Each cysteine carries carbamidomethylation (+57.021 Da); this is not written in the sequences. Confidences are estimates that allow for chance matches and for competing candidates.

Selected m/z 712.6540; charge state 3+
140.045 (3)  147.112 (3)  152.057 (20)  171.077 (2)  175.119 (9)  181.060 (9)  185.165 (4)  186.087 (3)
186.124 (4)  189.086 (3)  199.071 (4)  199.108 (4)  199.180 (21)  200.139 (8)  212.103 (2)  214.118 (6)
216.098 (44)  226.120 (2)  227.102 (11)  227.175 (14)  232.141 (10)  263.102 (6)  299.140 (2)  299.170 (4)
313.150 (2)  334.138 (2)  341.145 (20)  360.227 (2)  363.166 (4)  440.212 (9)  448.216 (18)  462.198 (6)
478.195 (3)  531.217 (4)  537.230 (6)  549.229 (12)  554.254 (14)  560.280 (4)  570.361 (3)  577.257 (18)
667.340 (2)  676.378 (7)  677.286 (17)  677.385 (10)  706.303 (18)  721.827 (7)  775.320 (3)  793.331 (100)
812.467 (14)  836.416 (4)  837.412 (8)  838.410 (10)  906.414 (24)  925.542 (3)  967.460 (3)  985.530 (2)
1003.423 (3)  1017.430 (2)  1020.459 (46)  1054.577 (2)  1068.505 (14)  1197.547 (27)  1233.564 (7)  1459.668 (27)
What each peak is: 175.119 y1, 232.141 y2, 448.216 y4, 577.257 y5, 706.303 y6, 793.331 y7, 906.414 y8, 1020.459 y9, 1233.564 y11, 1459.668 y13, 216.098 b2, 363.166 b3, 478.195 b4, 549.229 b5, 677.286 b6, 1017.430 b9, 775.320 y7-18, 1003.423 y9-17, 721.827 y13-17^2, 199.071 b2-17, 531.217 b5-18, 186.124 internal NV-28, 199.108 internal PE-28, 214.118 internal NV, 226.120 internal QP, 227.102 internal PE, 263.102 internal FD, 334.138 internal FDA, 341.145 internal PEN, 440.212 internal PENV, 462.198 internal QFDA, 554.254 internal PENVN, 667.340 internal PENVNI
Interpretation: SQFDAQPENVNISEESEGR (0.99)
Modifications: none | Chemical formula: C87H134N26O37 | Intensity explained: 68% | Bond coverage: 15 of 18 | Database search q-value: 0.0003 | From protein: AMPK1_CBM domain-containing protein (CELE_F46H5.7, H2L049) | Residues: 144-162 | Protein's organism: Caenorhabditis elegans | Order not fixed by the main ion series: S1-Q2, P7-E8, S16-E17

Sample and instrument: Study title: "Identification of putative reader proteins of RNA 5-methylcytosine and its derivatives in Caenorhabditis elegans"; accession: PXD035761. The sample was sourced from Caenorhabditis elegans. Recorded for this sample: material: whole worm lysate, RNA bait pulldown; time: gravid adult; medium: NGM plates with E. coli HB101. Digestion enzyme: trypsin. Measurements were performed with Q Exactive as the instrument. Where isotope peaks gave a fragment's charge, it was converted to its singly charged m/z.